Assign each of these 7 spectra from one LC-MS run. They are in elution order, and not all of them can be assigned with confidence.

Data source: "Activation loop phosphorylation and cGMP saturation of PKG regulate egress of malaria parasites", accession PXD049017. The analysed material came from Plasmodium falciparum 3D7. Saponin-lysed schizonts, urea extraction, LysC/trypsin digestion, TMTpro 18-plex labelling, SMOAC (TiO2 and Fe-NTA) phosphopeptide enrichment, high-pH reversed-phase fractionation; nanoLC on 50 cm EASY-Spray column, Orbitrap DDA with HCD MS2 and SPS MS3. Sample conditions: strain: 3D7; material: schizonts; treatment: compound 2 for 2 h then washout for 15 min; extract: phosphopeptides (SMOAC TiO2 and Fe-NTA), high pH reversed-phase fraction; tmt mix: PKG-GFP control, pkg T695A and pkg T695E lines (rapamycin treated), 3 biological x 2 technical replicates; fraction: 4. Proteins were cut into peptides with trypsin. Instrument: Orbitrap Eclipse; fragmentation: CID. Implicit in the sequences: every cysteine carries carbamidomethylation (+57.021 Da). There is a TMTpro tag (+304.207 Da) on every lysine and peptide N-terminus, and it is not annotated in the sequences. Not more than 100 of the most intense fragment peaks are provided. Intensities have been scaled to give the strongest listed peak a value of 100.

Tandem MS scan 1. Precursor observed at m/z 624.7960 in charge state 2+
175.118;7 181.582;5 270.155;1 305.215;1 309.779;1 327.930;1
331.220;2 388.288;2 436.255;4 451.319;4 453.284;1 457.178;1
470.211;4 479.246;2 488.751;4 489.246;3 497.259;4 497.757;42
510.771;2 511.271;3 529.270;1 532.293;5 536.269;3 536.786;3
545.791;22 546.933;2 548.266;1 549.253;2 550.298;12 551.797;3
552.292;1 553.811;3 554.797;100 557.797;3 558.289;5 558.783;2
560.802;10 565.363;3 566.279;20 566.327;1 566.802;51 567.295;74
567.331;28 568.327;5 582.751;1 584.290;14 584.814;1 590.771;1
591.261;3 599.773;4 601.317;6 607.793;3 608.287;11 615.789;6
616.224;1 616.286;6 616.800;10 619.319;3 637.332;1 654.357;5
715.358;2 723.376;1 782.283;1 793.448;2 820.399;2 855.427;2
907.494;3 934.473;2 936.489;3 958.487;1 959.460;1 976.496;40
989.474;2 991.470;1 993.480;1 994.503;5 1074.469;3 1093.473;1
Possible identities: {"MNSS[Phospho]NRR": "medium", "MNS[Phospho]SNRR": "very low"}
Precursor neutral mass: 1247.577 Da
Explained peaks under the best match: {"b6-H3PO4": 976.496, "b2": 550.298, "y1": 175.118, "y5-H3PO4": 601.317, "precursor-NH3^2": 616.286, "precursor-H2O^2": 615.789, "b2-H2O": 532.293, "b6-H3PO4^2": 488.751, "b1": 436.255, "b6": 1074.469, "b3-H2O": 619.319, "b5-H3PO4": 820.399, "y6-H3PO4": 715.358, "y2": 331.220, "b3": 637.332, "tag ion": 305.215}

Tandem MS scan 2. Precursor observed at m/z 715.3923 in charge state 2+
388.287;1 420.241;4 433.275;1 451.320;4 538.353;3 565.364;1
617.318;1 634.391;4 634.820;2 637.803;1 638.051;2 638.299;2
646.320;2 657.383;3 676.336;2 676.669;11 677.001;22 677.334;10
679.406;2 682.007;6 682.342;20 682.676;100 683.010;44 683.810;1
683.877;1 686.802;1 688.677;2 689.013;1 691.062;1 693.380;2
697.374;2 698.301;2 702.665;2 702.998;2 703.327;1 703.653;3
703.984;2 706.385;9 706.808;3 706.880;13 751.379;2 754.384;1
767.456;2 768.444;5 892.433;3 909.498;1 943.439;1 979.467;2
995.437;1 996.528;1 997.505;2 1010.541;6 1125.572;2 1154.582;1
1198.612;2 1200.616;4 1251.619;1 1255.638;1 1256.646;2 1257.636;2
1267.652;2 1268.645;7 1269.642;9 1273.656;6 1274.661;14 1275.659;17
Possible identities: {"DTTENNK": "fairly high"}
Formula: C47[13C]14H102N12[15N]4O22; Calculated mass: 1428.7706 Da; Share of listed intensity explained: 11%; Cleavages seen: 5 of 6; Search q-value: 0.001; Precursor neutral mass: 1428.770 Da; Residues whose order the peaks leave open: T3-E4
Explained peaks: {"precursor-NH3^2": 706.880, "precursor-H2O^2": 706.385, "y6": 1010.541, "b1": 420.241, "y1": 451.320, "b6": 979.467, "y3": 679.406, "b4": 751.379, "y2": 565.364, "y5": 909.498}

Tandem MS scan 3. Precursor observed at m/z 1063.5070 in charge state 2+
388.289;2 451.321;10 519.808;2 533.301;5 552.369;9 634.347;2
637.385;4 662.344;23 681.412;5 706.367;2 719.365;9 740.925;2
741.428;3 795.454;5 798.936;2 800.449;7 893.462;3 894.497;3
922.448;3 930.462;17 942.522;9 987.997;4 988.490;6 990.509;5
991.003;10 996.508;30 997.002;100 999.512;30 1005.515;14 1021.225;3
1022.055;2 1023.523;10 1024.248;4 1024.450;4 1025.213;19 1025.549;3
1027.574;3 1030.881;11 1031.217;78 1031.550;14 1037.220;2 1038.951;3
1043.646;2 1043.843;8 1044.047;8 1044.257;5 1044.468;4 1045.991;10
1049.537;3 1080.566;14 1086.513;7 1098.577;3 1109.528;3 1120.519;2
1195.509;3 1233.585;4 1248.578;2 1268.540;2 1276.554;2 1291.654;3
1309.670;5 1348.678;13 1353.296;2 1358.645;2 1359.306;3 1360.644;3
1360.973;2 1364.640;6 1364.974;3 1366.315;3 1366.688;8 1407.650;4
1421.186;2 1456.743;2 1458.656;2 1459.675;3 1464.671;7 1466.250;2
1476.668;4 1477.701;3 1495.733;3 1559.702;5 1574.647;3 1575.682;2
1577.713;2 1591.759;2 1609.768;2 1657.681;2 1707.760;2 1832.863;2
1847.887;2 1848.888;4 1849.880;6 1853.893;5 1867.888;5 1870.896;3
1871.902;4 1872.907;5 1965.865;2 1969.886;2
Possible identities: {"NNEGPNSS[Phospho]FNETK": "fairly high", "NNEGPNS[Phospho]SFNETK": "very low"}
Formula: C74[13C]14H139N20[15N]4O34P; Calculated mass: 2124.9974 Da; Share of listed intensity explained: 21%; Cleavages seen: 11 of 12; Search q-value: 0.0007; Precursor neutral mass: 2124.999 Da; Residues whose order the peaks leave open: P5-N6
Explained peaks under the best match: {"b3": 662.344, "b6": 930.462, "y1": 451.321, "y5": 942.522, "b4": 719.365, "y2": 552.369, "y10-H3PO4": 1366.688, "y10": 1464.671, "b8-H3PO4": 1086.513, "y3": 681.412, "y4": 795.454, "y9-H3PO4": 1309.670, "b2": 533.301, "y9": 1407.650, "b9-H3PO4": 1233.585, "b11-H3PO4": 1476.668, "y7-H3PO4": 1098.577, "b11": 1574.647, "y6": 1109.528, "y11-H3PO4": 1495.733, "b12-H2O": 1657.681, "b12-H3PO4": 1577.713, "y12-H3PO4": 1609.768, "a3": 634.347, "y12": 1707.760}

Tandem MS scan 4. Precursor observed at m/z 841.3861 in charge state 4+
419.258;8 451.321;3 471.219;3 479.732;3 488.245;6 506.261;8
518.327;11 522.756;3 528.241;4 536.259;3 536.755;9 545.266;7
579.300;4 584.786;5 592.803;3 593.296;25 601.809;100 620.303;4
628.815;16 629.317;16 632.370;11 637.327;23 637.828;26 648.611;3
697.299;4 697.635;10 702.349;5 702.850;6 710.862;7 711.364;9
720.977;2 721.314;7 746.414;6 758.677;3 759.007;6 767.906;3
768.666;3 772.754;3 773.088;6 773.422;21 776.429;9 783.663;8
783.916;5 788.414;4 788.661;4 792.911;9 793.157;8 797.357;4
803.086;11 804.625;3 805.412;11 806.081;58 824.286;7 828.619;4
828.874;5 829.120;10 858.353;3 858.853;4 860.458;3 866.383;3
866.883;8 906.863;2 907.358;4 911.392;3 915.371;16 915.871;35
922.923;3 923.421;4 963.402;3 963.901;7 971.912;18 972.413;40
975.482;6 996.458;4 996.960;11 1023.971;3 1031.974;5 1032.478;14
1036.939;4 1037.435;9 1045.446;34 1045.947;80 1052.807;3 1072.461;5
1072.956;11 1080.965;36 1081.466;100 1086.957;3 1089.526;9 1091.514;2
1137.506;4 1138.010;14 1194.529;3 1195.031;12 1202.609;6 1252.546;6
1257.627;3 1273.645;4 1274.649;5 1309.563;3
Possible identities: {"NVNNNDNLAFLNNQQDDNVSHANHT[Phospho]R": "low", "NVNNNDNLAFLNNQQDDNVS[Phospho]HANHTR": "very low"}
Precursor neutral mass: 3361.515 Da
Explained peaks under the best match: {"y17^2+i": 1045.947, "y16^2+i": 972.413, "y18^2": 1080.965, "y17^2": 1045.446, "y16^2": 971.912, "y15^2": 915.371, "y18-NH3^2+i": 1072.956, "b2": 518.327, "b3": 632.370, "y17-NH3^2+i": 1037.435, "b7": 1089.526, "b1": 419.258, "b6": 975.482, "b4": 746.414, "b8": 1202.609, "y19^3+i": 759.007, "y18-NH3^2": 1072.461, "b9+i": 1274.649, "y18-H3PO4^2": 1031.974, "y16-H3PO4^2+i": 923.421, "y17-NH3^2": 1036.939, "b9": 1273.645, "y17-H3PO4^2": 996.458, "y14^2+i": 858.853, "y19^2": 1137.506, "y15-NH3^2+i": 907.358, "y17^3": 697.299, "y20^2": 1194.529, "y15-H3PO4^2": 866.383, "y19^3": 758.677, "b5": 860.458, "y16-H3PO4^2": 922.923, "y14^2": 858.353, "y16-NH3^2": 963.402, "y18^3": 720.977, "y15-NH3^2": 906.863}

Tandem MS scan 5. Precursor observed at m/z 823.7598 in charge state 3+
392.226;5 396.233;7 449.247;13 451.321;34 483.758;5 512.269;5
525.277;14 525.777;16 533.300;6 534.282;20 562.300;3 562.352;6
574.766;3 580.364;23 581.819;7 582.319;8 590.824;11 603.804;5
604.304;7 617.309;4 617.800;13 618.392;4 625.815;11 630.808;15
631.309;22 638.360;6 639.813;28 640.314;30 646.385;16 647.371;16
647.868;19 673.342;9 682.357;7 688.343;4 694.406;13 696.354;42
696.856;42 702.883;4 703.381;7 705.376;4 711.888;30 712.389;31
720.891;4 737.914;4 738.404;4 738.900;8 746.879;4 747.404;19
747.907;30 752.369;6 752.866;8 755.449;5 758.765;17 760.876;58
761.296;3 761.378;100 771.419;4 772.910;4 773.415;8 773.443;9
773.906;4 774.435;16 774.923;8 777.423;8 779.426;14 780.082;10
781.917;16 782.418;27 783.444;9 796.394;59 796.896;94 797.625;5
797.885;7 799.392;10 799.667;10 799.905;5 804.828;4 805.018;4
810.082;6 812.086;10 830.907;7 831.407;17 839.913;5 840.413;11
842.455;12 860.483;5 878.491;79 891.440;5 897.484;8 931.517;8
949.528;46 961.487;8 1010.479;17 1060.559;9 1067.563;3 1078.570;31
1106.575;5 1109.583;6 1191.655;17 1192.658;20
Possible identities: {"NNIHNS[Phospho]TLLEASPNEK": "fairly high", "NNIHNST[Phospho]LLEASPNEK": "very low"}
Formula: C90[13C]14H172N25[15N]4O37P; Calculated mass: 2468.2558 Da; Share of listed intensity explained: 72%; Cleavages seen: 12 of 15; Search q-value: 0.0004; Precursor neutral mass: 2468.258 Da; Residues whose order the peaks leave open: N1-N2, S6-L8
Explained peaks under the best match: {"b10^2+i": 761.378, "b11^2+i": 796.896, "y5": 878.491, "b11^2": 796.394, "b10^2": 760.876, "y6": 949.528, "b9^2+i": 696.856, "b9^2": 696.354, "y1": 451.321, "b10-H3PO4^2+i": 712.389, "y7": 1078.570, "b11-H3PO4^2+i": 747.907, "b10-H3PO4^2": 711.888, "b8^2+i": 640.314, "b8^2": 639.813, "y2": 580.364, "b8-H2O^2+i": 631.309, "y8+i": 1192.658, "b7-H3PO4^2": 534.282, "b9-H3PO4^2+i": 647.868, "b11-H3PO4^2": 747.404, "y8": 1191.655, "b3": 646.385, "b9-H3PO4^2": 647.371, "y4-NH3": 774.435, "b8-H2O^2": 630.808, "y3": 694.406, "b5^2": 449.247, "b8-H3PO4^2": 590.824, "b4": 783.444, "y7-H2O": 1060.559, "y4-H2O": 773.443, "b10-NH3^2+i": 752.866, "b5": 897.484, "y6-H2O": 931.517, "y4^2": 396.233, "b12-H2O^2": 830.907, "b2": 533.300, "y2-H2O": 562.352, "b10-NH3^2": 752.369, "b4^2": 392.226, "y5-H2O": 860.483, "b6-H3PO4^2": 483.758, "b12^2": 839.913, "a4": 755.449, "y11-H3PO4^2": 737.914, "a3": 618.392, "b7-H3PO4": 1067.563}

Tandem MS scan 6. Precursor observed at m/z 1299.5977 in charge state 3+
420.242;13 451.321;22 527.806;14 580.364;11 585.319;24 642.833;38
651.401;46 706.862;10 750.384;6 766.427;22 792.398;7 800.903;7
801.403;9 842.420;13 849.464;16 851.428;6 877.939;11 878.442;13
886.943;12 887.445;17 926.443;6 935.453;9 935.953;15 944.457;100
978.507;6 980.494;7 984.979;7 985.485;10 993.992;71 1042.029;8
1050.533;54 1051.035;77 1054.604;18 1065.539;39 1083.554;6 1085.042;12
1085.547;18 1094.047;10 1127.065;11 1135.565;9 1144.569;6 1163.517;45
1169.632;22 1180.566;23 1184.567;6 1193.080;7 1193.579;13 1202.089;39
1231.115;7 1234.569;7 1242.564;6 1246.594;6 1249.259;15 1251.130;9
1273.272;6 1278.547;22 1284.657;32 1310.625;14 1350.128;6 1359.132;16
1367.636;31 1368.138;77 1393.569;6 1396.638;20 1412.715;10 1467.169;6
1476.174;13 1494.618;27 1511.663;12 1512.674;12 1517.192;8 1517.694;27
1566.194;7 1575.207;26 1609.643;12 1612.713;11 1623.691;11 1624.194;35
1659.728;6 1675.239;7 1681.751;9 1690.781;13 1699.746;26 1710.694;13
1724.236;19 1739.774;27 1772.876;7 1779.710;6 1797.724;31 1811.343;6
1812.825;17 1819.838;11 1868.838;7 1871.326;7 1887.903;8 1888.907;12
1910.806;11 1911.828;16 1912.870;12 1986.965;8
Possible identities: {"DKSDDDQSTTADVLSTDTDDSET[Phospho]DAEK": "fairly high", "DKSDDDQSTTADVLSTDTDDS[Phospho]ETDAEK": "very low"}
Formula: C136[13C]21H254N33[15N]6O72P; Calculated mass: 3895.7677 Da; Share of listed intensity explained: 83%; Cleavages seen: 22 of 26; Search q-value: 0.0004; Precursor neutral mass: 3895.771 Da; Residues whose order the peaks leave open: K2-D4, S21-T23
Explained peaks under the best match: {"b12^2": 944.457, "b14^2+i": 1051.035, "b20^2+i": 1368.138, "b13^2": 993.992, "b14^2": 1050.533, "y3": 651.401, "y7": 1163.517, "y7-H3PO4": 1065.539, "b17^2": 1202.089, "b6^2": 642.833, "b24^2+i": 1624.194, "b6": 1284.657, "b20^2": 1367.636, "y13": 1797.724, "b23-H3PO4^2+i": 1517.694, "y10": 1494.618, "y13-H3PO4": 1699.746, "b5^2": 585.319, "y8-H3PO4": 1180.566, "y4": 766.427, "y8": 1278.547, "y1": 451.321, "b5": 1169.632, "y10-H3PO4": 1396.638, "b15-NH3^2": 1085.547, "b4": 1054.604, "y14-H3PO4": 1812.825, "b11^2+i": 887.445, "y5-H3PO4": 849.464, "b20-NH3^2": 1359.132, "b12-NH3^2": 935.953, "b4^2": 527.806, "b1": 420.242, "b17-NH3^2": 1193.579, "b10-H2O^2": 842.420, "b11-H2O^2+i": 878.442, "y12": 1710.694, "b15-H2O^2": 1085.042, "b11^2": 886.943, "y11-H3PO4+i": 1512.674, "b12+i": 1888.907, "y11-H3PO4": 1511.663, "y11": 1609.643, "b24^2": 1623.691, "y14": 1910.806, "y12-H3PO4": 1612.713, "y2": 580.364, "b11-H2O^2": 877.939, "b15^2": 1094.047, "b7": 1412.715, "b7^2": 706.862, "b13-NH3^2": 985.485, "b12-H2O^2": 935.453, "b9^2+i": 801.403, "b16-H2O^2": 1135.565, "b12": 1887.903, "b14-NH3^2": 1042.029, "b13": 1986.965, "b23-H3PO4^2": 1517.192, "b13-H2O^2": 984.979, "b11": 1772.876, "b17-H2O^2": 1193.080, "b9^2": 800.903, "b23^2": 1566.194, "y6-H3PO4": 978.507, "b8^2": 750.384, "b22-NH3^2": 1467.169, "y9": 1393.569, "b10^2": 851.428, "b16^2": 1144.569, "y13-H2O": 1779.710}

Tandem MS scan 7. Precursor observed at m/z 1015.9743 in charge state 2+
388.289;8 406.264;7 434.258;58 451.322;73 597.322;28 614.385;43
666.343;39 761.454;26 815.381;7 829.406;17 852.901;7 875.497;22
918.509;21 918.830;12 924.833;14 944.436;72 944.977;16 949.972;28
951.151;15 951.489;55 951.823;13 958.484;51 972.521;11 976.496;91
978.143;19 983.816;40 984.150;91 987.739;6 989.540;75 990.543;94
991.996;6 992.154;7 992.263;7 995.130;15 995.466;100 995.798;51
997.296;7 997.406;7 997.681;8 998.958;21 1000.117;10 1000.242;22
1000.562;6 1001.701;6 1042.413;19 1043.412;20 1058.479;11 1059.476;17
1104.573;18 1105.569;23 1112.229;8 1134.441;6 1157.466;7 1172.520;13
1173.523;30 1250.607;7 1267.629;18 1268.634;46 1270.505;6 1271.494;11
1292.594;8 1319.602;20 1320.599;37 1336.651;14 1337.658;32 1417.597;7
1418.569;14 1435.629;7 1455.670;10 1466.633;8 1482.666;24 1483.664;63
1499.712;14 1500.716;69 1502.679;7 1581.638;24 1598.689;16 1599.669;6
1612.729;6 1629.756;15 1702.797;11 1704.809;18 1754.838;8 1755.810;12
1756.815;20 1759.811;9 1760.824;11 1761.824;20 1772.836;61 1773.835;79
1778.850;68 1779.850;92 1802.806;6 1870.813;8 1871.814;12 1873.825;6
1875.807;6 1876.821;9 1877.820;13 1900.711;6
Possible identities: {"EYS[Phospho]YDNNFYK": "high"}
Formula: C78[13C]14H130N15[15N]4O30P; Calculated mass: 2029.9320 Da; Share of listed intensity explained: 28%; Cleavages seen: 9 of 9; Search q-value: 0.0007; Precursor neutral mass: 2029.934 Da; Residues whose order the peaks leave open: none
Explained peaks: {"y5": 989.540, "y1": 451.322, "b5-H3PO4": 944.436, "b1": 434.258, "y2": 614.385, "b3-H3PO4": 666.343, "b2": 597.322, "y3": 761.454, "b9-H3PO4": 1482.666, "y6+i": 1105.569, "y4": 875.497, "b8-H3PO4": 1319.602, "b5+i": 1043.412, "b5": 1042.413, "y7": 1267.629, "y6": 1104.573, "b4-H3PO4": 829.406, "y9-H3PO4": 1499.712, "y8-H3PO4": 1336.651, "b7-H3PO4": 1172.520, "y5-NH3": 972.521, "b6-H3PO4": 1058.479, "a1": 406.264, "y8-NH3": 1417.597, "y7-NH3": 1250.607, "b7": 1270.505}